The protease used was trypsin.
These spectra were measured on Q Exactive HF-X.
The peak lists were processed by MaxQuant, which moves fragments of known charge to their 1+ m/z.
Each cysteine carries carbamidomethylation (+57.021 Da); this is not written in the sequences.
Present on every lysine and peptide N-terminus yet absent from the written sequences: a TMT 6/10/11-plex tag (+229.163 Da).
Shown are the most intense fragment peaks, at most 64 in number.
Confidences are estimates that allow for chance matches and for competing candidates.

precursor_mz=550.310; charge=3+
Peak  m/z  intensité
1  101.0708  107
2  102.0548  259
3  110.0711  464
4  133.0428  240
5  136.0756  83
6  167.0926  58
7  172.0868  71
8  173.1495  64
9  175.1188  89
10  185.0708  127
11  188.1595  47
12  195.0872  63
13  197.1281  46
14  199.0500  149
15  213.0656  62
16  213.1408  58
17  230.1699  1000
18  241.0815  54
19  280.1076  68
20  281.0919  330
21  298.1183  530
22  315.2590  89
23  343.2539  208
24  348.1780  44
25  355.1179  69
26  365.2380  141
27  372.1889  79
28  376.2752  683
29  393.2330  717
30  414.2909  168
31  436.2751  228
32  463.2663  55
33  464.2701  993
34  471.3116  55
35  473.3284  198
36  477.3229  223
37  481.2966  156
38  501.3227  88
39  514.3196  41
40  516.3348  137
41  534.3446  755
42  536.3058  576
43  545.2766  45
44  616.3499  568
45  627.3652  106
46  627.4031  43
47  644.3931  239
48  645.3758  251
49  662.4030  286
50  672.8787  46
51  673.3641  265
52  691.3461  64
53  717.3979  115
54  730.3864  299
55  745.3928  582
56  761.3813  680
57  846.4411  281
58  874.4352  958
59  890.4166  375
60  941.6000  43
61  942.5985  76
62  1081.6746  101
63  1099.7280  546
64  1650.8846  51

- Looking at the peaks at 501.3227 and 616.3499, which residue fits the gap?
  The observed gap, 115.0272, agrees with the residue mass of aspartate (D), 115.0269.

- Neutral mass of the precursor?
  (m/z − 1.00728) × 3 = 1647.908 Da.

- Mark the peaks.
  y1 +K 376.2752, y2 +T 477.3229, y3 +G 534.3446, y4 +Q 662.4030, b1 +I 343.2539, b2 +A 414.2909, b3 +S 501.3227, b4 +D 616.3499, b5 +E 745.3928, b6 +E 874.4352, y3-H2O 516.3348, y4-H2O 644.3931, y4-NH3 645.3758, a1 315.2590, a3 473.3284, a5 717.3979, a6 846.4411, immonium Q 101.0708, immonium E 102.0548, tag ion 230.1699

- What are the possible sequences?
  * IASDEEIQGTK: 0.99

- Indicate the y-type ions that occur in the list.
  y1, y2, y3 and y4.